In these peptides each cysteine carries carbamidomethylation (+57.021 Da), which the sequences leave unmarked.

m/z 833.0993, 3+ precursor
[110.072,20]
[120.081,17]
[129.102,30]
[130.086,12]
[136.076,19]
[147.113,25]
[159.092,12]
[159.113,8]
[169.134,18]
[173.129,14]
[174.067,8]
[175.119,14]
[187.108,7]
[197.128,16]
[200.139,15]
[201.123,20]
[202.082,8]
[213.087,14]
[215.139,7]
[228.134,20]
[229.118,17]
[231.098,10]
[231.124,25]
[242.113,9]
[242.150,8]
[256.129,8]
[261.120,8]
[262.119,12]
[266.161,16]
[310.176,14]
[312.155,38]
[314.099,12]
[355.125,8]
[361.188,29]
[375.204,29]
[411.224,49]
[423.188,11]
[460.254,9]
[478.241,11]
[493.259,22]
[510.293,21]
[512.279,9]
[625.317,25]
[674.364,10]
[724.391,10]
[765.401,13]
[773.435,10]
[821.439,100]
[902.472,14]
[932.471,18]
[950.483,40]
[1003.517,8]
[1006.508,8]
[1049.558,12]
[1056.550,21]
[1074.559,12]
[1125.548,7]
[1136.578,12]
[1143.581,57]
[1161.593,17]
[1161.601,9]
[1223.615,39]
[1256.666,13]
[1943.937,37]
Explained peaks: 821.439 y7 | 1143.581 b11-H2O | 411.224 y3 | 950.483 y8 | 1223.615 y11 | 312.155 int(DPV) | 129.102 y1-H2O | 147.113 y1 | 625.317 y5 | 493.259 y4-NH3 | 510.293 y4 | 1056.550 b10-H2O | 110.072 imm. H | 201.123 int(SL) | 136.076 imm. Y | 932.471 y8-H2O | 169.134 int(PV-CO) | 229.118 int(VE) | 1161.593 b11 | 266.161 b2 | 197.128 int(PV) | 173.129 int(SL-CO) | 902.472 b8 | 213.087 int(PD) | 310.176 y2 | 765.401 b15-H2O²⁺ | 1256.666 b12-H2O | 1136.578 y10 | 1074.559 b10 | 1049.558 y9 | 130.086 y1-NH3 | 478.241 b4 | 231.098 int(ET) | 674.364 b6 | 773.435 b7 | 724.391 y6 | 159.113 int(SV-CO) | 1003.517 b9 | 187.108 int(SV)
Best candidate: KHPDPVVETASLSSVEPVDVTYK
Assignment confidence: very high, 99%
Calculated mass: 2496.2748 Da
Explained intensity: 71%
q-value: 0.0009
Observed mass: 2496.276 Da
Stretches of unproven order: K1-H2, P3-D4, P5-V6

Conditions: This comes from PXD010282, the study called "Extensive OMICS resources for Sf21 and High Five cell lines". Organisms in this study: Spodoptera frugiperda and Trichoplusia ni. Conditions of this sample: strain: Sf21; material: cells; extract: tryptic peptides, high pH reversed-phase prefractionated; method: MaxQuant Andromeda peak list, HCD FTMS. The proteins were cleaved with trypsin. Charge deconvolution was applied to those fragments whose charge was readable.